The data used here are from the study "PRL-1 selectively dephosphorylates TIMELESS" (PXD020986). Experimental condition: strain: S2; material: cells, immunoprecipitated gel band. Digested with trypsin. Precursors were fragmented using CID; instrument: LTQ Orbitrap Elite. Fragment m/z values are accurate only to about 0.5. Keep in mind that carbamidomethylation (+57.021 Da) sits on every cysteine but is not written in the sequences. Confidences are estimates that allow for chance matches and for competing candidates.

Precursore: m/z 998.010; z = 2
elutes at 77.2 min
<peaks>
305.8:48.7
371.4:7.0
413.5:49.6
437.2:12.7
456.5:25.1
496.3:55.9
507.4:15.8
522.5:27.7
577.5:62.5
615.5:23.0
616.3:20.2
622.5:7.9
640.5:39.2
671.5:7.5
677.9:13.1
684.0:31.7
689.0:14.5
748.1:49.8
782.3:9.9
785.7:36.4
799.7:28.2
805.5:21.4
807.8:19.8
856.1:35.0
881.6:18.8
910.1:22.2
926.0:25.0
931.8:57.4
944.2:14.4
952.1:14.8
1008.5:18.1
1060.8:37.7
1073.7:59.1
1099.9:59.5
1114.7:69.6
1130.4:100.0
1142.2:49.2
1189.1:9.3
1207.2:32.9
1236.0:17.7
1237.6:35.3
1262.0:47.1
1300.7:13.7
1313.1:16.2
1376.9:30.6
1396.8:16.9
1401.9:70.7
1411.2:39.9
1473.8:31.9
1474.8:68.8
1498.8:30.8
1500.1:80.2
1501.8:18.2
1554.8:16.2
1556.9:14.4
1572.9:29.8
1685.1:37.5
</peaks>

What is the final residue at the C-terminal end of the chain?
R, arginine.

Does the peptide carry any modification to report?
None.

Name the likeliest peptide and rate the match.
RHEVPPHVFAITDSAYR, confident, 99%

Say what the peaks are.
496.3 = y4, 522.5 = b4 or y9(2+), 640.5 = y11(2+), 689.0 = y12(2+), 1099.9 = b9, 1376.9 = y12, 1473.8 = y13, 1500.1 = b13, 1554.8 = y14-H2O, 1572.9 = y14

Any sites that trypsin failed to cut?
1 found, after R1.